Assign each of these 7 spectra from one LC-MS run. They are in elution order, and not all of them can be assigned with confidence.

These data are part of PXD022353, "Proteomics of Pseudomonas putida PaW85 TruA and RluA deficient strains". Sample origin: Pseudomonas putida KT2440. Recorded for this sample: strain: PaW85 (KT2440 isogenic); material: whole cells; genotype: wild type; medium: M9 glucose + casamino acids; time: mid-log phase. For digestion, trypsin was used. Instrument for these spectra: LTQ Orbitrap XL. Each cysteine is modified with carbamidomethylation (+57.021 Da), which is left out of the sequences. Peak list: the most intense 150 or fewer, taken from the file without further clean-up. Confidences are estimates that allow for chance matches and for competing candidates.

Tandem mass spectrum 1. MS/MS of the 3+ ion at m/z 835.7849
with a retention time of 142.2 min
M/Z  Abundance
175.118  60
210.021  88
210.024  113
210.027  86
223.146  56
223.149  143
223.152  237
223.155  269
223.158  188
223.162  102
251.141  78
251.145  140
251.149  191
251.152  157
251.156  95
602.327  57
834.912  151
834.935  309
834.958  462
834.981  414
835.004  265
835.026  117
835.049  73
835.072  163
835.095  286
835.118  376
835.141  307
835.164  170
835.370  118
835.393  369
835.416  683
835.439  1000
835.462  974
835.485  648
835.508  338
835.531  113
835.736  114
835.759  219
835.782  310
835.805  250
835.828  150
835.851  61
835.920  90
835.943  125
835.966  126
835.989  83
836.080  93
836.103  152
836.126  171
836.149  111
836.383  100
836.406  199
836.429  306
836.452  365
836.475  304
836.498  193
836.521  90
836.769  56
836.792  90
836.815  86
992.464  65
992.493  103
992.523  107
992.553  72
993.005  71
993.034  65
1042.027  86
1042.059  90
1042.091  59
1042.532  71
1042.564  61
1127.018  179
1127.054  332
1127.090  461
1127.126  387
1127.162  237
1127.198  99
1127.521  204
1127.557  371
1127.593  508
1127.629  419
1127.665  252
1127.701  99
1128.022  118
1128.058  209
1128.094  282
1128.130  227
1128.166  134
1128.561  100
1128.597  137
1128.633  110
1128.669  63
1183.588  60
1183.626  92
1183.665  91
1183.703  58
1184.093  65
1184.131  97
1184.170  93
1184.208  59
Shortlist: {"HIGLVAASQLLNRPAGQSDEASLR via the M+2 peak": "weak"}
Measured neutral mass: 2504.333 Da (M+2 peak)
Ion assignments: 1127.09 [y_22 2+] | 835.12 [precursor 3+] | 223.16 [a_2] | 251.15 [b_2] | 992.52 [y_19 2+] | 1183.63 [y_23 2+] | 1042.06 [y_20 2+] | 1042.56 [y_20 2+ 13C] | 175.12 [y_1]

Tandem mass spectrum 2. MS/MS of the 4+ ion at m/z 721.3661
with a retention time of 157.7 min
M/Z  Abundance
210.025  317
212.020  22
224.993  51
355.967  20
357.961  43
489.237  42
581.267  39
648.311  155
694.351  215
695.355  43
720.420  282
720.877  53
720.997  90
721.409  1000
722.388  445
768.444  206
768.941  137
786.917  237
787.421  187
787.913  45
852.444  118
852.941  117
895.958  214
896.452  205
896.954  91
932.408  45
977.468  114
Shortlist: {"SLHDQLPEGLSMGNGRLEATEVQIASK via the M+2 peak": "very weak", "SIHDQLPEGLSMGNGRLEATEVQIASK via the M+2 peak": "very weak"}
Measured neutral mass: 2881.435 Da (M+2 peak)
Ion assignments under the best match: 786.92 [y_15 2+] | 694.35 [b_6] | 895.96 [y_17 2+] | 896.45 [y_17 2+ 13C] | 787.42 [y_15 2+ 13C] | 852.44 [y_16 2+] | 852.94 [y_16 2+ 13C] | 977.47 [b_9] | 896.95 [y_17 2+ 13C2] | 695.36 [b_6 13C] | 489.24 [b_9 2+] | 581.27 [b_5]

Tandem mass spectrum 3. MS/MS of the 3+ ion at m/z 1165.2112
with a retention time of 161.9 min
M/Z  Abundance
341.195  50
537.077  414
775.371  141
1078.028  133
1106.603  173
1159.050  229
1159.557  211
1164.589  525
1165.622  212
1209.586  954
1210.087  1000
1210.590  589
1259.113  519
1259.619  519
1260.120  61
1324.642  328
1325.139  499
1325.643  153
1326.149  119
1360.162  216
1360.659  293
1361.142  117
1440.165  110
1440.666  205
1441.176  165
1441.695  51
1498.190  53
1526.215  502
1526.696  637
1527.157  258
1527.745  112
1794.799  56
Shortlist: {"ALEQGDCAMVTYNLNEQAERPVLDYAAEHGK via the M+1 peak": "strong"}
Bonds covered: 9 of 30 | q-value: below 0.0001 | Source protein: D-arabinose 1-dehydrogenase (PP_4932, Q88D95) | Measured neutral mass: 3492.612 Da (M+1 peak)
Ion assignments: 1210.09 [y_21 2+ 13C] | 1209.59 [y_21 2+] | 1210.59 [y_21 2+ 13C2] | 1259.11 [y_22 2+] | 1259.62 [y_22 2+ 13C] | 1526.22 [y_27 2+] | 1325.14 [y_23 2+ 13C] | 1324.64 [y_23 2+] | 1360.66 [y_24 2+ 13C] | 1159.05 [y_20 2+] | 1360.16 [y_24 2+] | 1159.56 [y_20 2+ 13C] | 1440.67 [y_25 2+ 13C] | 1441.18 [y_25 2+ 13C2] | 1325.64 [y_23 2+ 13C2] | 775.37 [y_7] | 1326.15 [y_23 2+ 13C3] | 1440.17 [y_25 2+] | 1260.12 [y_22 2+ 13C2] | 341.20 [y_3]

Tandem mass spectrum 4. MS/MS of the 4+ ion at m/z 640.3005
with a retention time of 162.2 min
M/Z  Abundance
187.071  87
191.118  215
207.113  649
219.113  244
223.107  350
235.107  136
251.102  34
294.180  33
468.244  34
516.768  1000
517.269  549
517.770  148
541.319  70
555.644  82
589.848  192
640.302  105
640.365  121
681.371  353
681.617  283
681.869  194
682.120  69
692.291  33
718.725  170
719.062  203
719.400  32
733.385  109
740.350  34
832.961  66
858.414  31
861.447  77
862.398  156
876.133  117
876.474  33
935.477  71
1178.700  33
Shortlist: {"SFSYADGLMVTHSNALGLGCHYR via the M+2 peak": "weak"}
Measured neutral mass: 2557.173 Da (M+2 peak)
Ion assignments: 207.11 [a_2] | 862.40 [y_7] | 235.11 [b_2] | 740.35 [b_21 3+] | 692.29 [y_5] | 858.41 [y_15 2+]

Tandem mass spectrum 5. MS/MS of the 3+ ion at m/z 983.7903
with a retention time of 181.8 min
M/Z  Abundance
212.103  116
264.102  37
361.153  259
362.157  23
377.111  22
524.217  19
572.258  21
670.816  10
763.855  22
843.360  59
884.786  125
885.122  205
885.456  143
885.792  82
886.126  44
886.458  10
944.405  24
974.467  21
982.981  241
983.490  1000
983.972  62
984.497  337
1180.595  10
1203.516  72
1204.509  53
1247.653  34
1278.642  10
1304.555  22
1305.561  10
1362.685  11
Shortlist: {"TCDIKDPAQNITWVTPEGAGGPNYPNM via the M+3 peak": "strong"}
Bonds covered: 7 of 26 | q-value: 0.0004 | Source protein: Electron transfer flavoprotein-ubiquinone oxidoreductase (PP_4203, Q88F95) | Measured neutral mass: 2948.349 Da (M+3 peak)
Ion assignments: 361.15 [y_3] | 212.10 [PN internal] | 1203.52 [y_12] | 1204.51 [y_12 13C] | 264.10 [y_2] | 362.16 [y_3 13C] | 377.11 [b_3] | 1304.56 [y_13] | 763.86 [b_13-NH3 2+] | 572.26 [b_10 2+] | 524.22 [y_4] | 1305.56 [y_13 13C] | 670.82 [b_12-NH3 2+]

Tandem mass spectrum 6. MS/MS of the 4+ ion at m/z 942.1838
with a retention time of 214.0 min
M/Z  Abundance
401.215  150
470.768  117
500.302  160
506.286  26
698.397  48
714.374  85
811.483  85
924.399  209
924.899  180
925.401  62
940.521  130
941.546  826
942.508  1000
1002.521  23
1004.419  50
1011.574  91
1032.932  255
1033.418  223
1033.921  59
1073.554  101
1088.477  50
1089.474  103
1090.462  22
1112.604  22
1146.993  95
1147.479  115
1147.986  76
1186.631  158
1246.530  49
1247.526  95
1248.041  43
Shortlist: {"RVLMPTLEATCSLDLGCPVEEFSAFCDQHPER via the M+1 peak": "strong"}
Bonds covered: 14 of 31 | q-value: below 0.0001 | Source protein: Quinolinate synthase (nadA, A5VZW1) | Measured neutral mass: 3764.706 Da (M+1 peak)
Ion assignments: 1032.93 [y_17 2+] | 924.40 [y_15 2+] | 924.90 [y_15 2+ 13C] | 500.30 [b_4] | 401.22 [y_3] | 940.52 [b_8] | 470.77 [b_8 2+] | 1089.47 [y_18 2+] | 1146.99 [y_19 2+] | 1247.53 [y_10 13C] | 1011.57 [b_9] | 811.48 [b_7] | 925.40 [y_15 2+ 13C2] | 1004.42 [y_16 2+] | 1088.48 [y_8] | 1246.53 [y_10] | 698.40 [b_6] | 506.29 [b_9 2+] | 1112.60 [b_10]

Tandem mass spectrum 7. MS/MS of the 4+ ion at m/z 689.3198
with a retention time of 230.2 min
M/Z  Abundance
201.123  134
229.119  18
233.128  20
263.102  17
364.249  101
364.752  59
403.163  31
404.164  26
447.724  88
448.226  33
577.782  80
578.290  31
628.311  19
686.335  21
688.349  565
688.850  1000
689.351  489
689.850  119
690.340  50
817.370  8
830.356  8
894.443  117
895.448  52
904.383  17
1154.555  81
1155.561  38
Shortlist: {"DLGSDVVM(+15.99)IFDECTPYPAEHDVAR via the M+2 peak": "strong"}
Bonds covered: 6 of 23 | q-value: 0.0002 | Source protein: Queuine tRNA-ribosyltransferase (tgt, Q88PL7) | Measured neutral mass: 2753.250 Da (M+2 peak)
Ion assignments: 201.12 [a_2] | 894.44 [y_8] | 447.72 [y_8 2+] | 1154.56 [y_10] | 577.78 [y_10 2+] | 895.45 [y_8 13C] | 1155.56 [y_10 13C] | 448.23 [y_8 2+ 13C] | 686.34 [b_7] | 628.31 [y_11 2+] | 229.12 [b_2] | 263.10 [FD internal] | 830.36 [y_14 2+]